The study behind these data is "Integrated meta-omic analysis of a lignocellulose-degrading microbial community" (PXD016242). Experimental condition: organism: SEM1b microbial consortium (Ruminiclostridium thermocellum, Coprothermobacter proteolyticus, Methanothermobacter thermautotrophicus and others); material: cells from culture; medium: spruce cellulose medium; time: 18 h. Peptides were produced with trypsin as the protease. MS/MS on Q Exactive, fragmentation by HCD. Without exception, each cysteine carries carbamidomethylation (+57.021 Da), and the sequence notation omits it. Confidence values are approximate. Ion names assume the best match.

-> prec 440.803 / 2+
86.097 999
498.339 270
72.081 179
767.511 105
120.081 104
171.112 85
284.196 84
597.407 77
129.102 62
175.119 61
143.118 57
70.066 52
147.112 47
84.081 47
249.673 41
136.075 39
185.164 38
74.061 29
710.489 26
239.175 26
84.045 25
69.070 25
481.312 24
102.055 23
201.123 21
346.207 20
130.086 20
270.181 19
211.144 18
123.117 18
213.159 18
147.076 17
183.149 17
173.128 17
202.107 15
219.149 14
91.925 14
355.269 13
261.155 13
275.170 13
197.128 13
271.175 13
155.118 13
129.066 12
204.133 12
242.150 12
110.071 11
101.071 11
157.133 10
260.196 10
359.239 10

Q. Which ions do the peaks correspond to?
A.
y1 +R	175.12
y4 +PIL	498.34
y4 2+	249.67
y5 +V	597.41
y6 +L	710.49
y7 +G	767.51
b2 +LG	171.11
b3 +L	284.20
y2-NH3	271.18
y4-NH3	481.31
a2	143.12
internal-PI-CO	183.15
internal-LV-CO	185.16
internal-VP	197.13
internal-PI	211.14
internal-LV	213.16
internal-GLV	270.18
immonium P	70.07
immonium V	72.08
immonium L/I	86.10

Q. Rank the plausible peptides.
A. LGLVPILR (0.95)

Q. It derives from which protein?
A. Uracil phosphoribosyltransferase (upp, A0A1H2R2F3, Tepidimicrobium xylanilyticum), residues 72 to 79.

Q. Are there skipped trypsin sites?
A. None were missed.